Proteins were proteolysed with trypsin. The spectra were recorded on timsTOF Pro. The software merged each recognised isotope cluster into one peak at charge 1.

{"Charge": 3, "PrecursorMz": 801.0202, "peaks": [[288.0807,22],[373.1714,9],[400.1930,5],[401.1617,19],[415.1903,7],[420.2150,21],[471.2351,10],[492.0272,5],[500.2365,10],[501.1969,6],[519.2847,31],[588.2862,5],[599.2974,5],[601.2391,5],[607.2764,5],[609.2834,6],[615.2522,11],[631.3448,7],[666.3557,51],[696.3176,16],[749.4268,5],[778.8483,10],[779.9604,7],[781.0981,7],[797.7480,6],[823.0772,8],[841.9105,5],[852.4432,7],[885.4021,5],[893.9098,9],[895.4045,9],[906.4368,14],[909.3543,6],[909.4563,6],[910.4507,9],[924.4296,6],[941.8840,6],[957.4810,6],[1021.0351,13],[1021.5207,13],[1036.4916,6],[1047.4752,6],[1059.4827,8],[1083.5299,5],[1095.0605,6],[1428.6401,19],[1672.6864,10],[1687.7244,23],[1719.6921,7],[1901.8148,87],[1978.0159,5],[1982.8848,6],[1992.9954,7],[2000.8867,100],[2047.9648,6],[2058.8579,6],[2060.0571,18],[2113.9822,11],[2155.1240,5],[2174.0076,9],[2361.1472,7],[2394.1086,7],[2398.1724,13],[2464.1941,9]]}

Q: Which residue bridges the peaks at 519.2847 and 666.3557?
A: Taking the difference yields 147.0710, in agreement with phenylalanine (F), residue mass 147.0684.

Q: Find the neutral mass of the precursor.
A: The expression (m/z − 1.00728) × 3 evaluates to 2400.039 Da.

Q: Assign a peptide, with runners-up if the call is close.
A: DGDIVDVMEKC[Carbamidomethyl]DDGWFVGTSR
Confidence: confident
Runners-up: none close

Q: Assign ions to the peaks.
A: y17 (2000.8867) | y16 (1901.8148) | y6 (666.3557) | y5 (519.2847) | y14 (1687.7244) | b3 (288.0807) | y4 (420.2150) | b4 (401.1617) | b7-H2O (696.3176) | b6 (615.2522) | y18 (2113.9822) | y13^2 (778.8483) | b5 (500.2365) | y15^2 (893.9098) | a4 (373.1714) | y7 (852.4432) | y8 (909.4563) | y17-H2O (1982.8848) | b16^2 (941.8840) | y15-NH3^2 (885.4021)

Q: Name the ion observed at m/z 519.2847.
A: Assignment for m/z 519.2847: y5, i.e. the last 5 residues (VGTSR), charge 1+.

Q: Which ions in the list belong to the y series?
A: y4, y5, y6, y7, y8, y13, y14, y15, y16, y17 and y18.

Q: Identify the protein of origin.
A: Sorbin and SH3 domain-containing protein 1 (Sorbs1, Q62417), residues 1252 to 1272.

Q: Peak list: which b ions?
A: b3, b4, b5, b6 and b16.